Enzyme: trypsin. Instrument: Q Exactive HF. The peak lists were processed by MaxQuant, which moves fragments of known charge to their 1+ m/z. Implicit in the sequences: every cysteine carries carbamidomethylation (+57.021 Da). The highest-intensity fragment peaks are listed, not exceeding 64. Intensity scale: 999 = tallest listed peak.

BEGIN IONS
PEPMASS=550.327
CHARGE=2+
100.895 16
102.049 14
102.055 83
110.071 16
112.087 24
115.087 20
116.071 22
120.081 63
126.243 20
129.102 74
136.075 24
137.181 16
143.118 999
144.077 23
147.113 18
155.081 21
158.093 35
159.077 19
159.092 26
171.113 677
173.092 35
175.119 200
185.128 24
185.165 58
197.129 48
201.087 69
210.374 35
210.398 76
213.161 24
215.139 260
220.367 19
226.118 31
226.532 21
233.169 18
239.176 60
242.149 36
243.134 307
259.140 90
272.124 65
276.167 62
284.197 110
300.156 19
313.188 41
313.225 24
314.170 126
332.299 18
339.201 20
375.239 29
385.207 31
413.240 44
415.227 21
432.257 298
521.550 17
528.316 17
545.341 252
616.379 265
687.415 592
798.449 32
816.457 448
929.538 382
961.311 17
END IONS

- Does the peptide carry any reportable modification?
  No.

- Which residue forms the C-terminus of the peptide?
  R, arginine.

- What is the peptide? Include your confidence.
  AVLEAALGVTR, very strong, 99%

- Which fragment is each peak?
  102.055 (immonium E), 112.087 (immonium R-NH3), 143.118 (a2), 158.093 (y1-NH3), 171.113 (b2), 173.092 (int(EA-CO)), 175.119 (y1), 185.128 (int(AL)), 185.165 (int(VL-CO)), 201.087 (int(EA)), 213.161 (int(VL)), 215.139 (int(LE-CO)), 242.149 (int(ALG)), 243.134 (int(LE)), 259.140 (y2-NH3), 272.124 (int(EAA)), 276.167 (y2), 284.197 (b3), 313.188 (int(AALG)), 314.170 (int(LEA)), 375.239 (y3), 385.207 (int(LEAA)), 413.240 (b4), 415.227 (y4-NH3), 432.257 (y4), 528.316 (y5-NH3), 545.341 (y5), 616.379 (y6), 687.415 (y7), 798.449 (y8-H2O), 816.457 (y8), 929.538 (y9)

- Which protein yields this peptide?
  DNA-binding transcriptional regulator NtrC (ntrC, Q0K993), residues 478 to 488.

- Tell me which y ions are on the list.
  y1, y2, y3, y4, y5, y6, y7, y8 and y9.

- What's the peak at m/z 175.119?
  The m/z 175.119 peak is y1, meaning the last residue (R), charge 1+.